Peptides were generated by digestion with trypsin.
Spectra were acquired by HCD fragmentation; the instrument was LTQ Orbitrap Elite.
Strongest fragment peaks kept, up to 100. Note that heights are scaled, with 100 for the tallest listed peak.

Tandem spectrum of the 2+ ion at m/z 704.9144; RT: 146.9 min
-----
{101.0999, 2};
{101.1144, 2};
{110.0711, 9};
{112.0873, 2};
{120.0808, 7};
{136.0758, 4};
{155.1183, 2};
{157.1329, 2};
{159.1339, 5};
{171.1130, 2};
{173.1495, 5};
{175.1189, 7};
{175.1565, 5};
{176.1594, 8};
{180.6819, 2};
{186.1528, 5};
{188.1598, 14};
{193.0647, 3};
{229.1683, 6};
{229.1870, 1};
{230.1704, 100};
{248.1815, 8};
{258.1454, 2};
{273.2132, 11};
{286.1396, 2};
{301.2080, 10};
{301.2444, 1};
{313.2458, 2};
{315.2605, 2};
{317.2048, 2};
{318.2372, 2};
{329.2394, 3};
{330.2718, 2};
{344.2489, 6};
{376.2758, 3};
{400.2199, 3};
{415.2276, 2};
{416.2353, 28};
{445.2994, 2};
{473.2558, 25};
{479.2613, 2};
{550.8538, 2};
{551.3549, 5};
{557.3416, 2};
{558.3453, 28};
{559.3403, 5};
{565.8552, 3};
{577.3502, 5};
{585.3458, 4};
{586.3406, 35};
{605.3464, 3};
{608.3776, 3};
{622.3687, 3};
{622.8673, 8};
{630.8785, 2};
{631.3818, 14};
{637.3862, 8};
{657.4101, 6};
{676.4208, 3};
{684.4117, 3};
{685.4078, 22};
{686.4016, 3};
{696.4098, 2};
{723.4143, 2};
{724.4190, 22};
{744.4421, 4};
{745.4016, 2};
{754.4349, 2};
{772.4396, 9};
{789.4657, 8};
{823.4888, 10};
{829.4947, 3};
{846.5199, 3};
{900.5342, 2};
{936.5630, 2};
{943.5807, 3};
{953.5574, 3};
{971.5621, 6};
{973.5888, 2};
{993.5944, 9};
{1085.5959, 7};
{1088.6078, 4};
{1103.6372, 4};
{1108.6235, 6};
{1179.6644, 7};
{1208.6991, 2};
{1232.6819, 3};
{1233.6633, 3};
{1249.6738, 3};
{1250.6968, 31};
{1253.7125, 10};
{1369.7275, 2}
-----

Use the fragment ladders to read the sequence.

Precursor m/z = 704.9144, charge = 2+, neutral mass = 1407.814 Da.

We read the y series from the C-terminus, starting from water plus a proton (19.018):
y(n) 637.3862: +618.3684 = a gap (residues unknown)
y(n) 724.4190: +87.0328 = S
y(n) 823.4888: +99.0698 = V
y(n) 936.5630: +113.0742 = L/I
y(n) 993.5944: +57.0314 = G
y(n) 1108.6235: +115.0291 = D
What remains between the final y ion and the whole peptide (MH+)? 300.20 = A with the terminal +229.16

The b-ion series, read from the N-terminus, with a start of 1.007 (one proton):
b1 301.2080: +300.2007 = A with the terminal +229.16
b2 416.2353: +115.0273 = D
b3 473.2558: +57.0205 = G
b4 586.3406: +113.0848 = L/I
b5 685.4078: +99.0672 = V
b6 772.4396: +87.0318 = S
Step from the final b ion to the whole peptide (MH+ - H2O): 618.37 = a gap (residues unknown)

These steps get as far as (tmt)-ADGLVS{618.3684}, leaving the gaps open. L is written for L/I.

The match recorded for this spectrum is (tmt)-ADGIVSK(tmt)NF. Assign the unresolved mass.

The gap of 618.3684 is K(tmt)NF, calculated 618.369.
Calculated mass 1407.813 Da; observed 1407.814 Da.

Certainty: 99%
Fragment ions:
120.0808,imm(F)
230.1704,intact tag
273.2132,a1
286.1396,internal DGI
301.2080,b1
416.2353,b2
473.2558,b3
558.3453,a4
559.3403,internal SK(tmt)N
586.3406,b4
622.3687,b8^2
637.3862,y3
657.4101,a5
685.4078,b5
724.4190,y4
744.4421,a6
754.4349,b6-H2O
772.4396,b6
823.4888,y5
936.5630,y6
993.5944,y7
1108.6235,y8